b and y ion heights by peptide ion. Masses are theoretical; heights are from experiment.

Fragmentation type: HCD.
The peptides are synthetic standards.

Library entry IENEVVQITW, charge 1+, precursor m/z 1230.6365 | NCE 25
205.097 4 y1+
243.134 3 b2+
306.145 10 y2+
357.177 6 b3+
419.229 6 y3+
486.219 26 b4+
547.287 23 y4+
585.288 63 b5+
646.356 13 y5+
684.356 52 b6+
745.424 3 y6+
812.415 88 b7+
925.499 100 b8+
1026.547 34 b9+

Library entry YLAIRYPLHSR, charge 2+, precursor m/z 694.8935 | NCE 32
175.119 100 y1+
262.151 28 y2+
277.155 66 b2+
348.192 58 b3+
399.210 18 y3+
464.759 8 y7++
521.301 7 y8++
556.820 19 y9++
564.322 24 b9++
607.838 15 b10++
609.347 60 y5+
617.377 35 b5+
772.410 66 y6+
780.440 21 b6+
928.511 7 y7+
990.577 68 b8+
1127.636 25 b9+
1214.668 25 b10+

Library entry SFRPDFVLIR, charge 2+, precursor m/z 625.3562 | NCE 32
175.119 93 y1+
235.108 17 b2+
288.203 7 y2+
391.209 46 b3+
425.216 7 b7++
430.255 8 y7++
603.289 59 b5+
647.424 55 y5+
750.357 13 b6+
849.425 39 b7+
859.504 100 y7+
962.509 49 b8+
1075.594 26 b9+

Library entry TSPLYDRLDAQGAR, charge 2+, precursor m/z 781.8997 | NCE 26
175.119 18 y1+
303.178 2 y3+
443.746 87 y8++
502.273 100 y5+
617.300 7 y6+
677.314 4 b6+
687.860 20 y12++
730.384 6 y7+
731.376 8 y13++
886.485 3 y8+
1061.526 78 b9+
1132.563 26 b10+
1260.622 7 b11+
1388.680 9 b13+

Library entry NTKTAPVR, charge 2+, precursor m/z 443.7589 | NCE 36
175.119 19 y1+
216.098 5 b2+
274.187 1 y2+
336.214 6 y6++
371.240 18 y3+
386.737 2 y7++
442.277 37 y4+
445.241 1 b4+
543.325 100 y5+
671.420 37 y6+
772.468 5 y7+

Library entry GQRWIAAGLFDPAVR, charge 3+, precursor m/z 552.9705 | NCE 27
175.119 4 y1+
186.087 1 b2+
221.642 20 y4++
264.638 1 b4++
274.187 1 y2+
279.156 2 y5++
321.180 1 b5++
342.188 2 b3+
345.224 3 y3+
352.690 9 y6++
356.698 3 b6++
392.217 3 b7++
409.232 3 y7++
420.727 12 b8++
437.743 1 y8++
442.277 100 y4+
473.261 2 y9++
477.269 11 b9++
508.780 1 y10++
528.268 3 b4+
550.804 2 b10++
557.304 42 y5+
608.317 2 b11++
641.352 9 b5+
704.373 69 y6+
712.389 16 b6+
736.412 2 y13++
783.426 15 b7+
817.457 6 y7+
840.448 39 b8+
874.478 17 y8+
945.515 7 y9+
953.532 21 b9+
1016.552 3 y10+
1100.600 1 b10+
1215.627 2 b11+

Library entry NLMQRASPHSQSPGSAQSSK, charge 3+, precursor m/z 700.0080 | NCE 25
147.113 13 y1+
234.145 14 y2+
518.261 47 b9++
561.777 60 b10++
625.807 78 b11++
649.310 21 y13++
669.323 100 b12++
761.379 78 y8+
801.404 27 b7+
848.411 41 y9+
870.425 23 y17++
889.424 14 b17++
935.945 29 y18++
976.456 31 b19++
976.469 31 y10+
1063.501 42 y11+

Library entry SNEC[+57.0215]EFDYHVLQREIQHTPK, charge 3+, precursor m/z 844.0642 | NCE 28
147.113 6 y1+
202.082 81 b2+
244.166 77 y2+
331.125 55 b3+
345.213 18 y3+
491.155 9 b4+
568.812 7 y9++
620.198 11 b5+
625.354 26 y10++
674.888 19 y11++
743.418 27 y12++
824.950 53 y13++
882.293 4 b7+
882.463 47 y14++
904.389 5 b14++
955.997 86 y15++
1020.518 76 y16++
1024.960 8 b16++
1093.490 8 b17++
1100.534 100 y17++
1144.013 19 b18++
1165.055 61 y18++

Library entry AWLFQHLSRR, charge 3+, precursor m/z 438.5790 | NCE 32
175.119 26 y1+
258.124 16 b2+
334.701 3 y5++
398.730 5 y6++
472.265 38 y7++
528.807 100 y8++
531.336 2 y4+
621.846 13 y9++
668.395 2 y5+

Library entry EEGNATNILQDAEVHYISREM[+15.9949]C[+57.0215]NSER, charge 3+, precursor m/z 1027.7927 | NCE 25
175.119 10 y1+
259.092 12 b2+
430.157 9 b4+
501.194 21 b5+
592.743 9 y9++
602.242 12 b6+
716.285 13 b7+
730.816 14 y11++
799.346 22 y12++
811.376 33 b15++
829.369 21 b8+
848.880 16 y13++
948.920 18 y15++
1006.433 32 y16++
1070.463 61 y17++
1127.005 100 y18++
1183.547 32 y19++
1209.056 27 b21++
1240.568 35 y20++
1291.092 37 y21++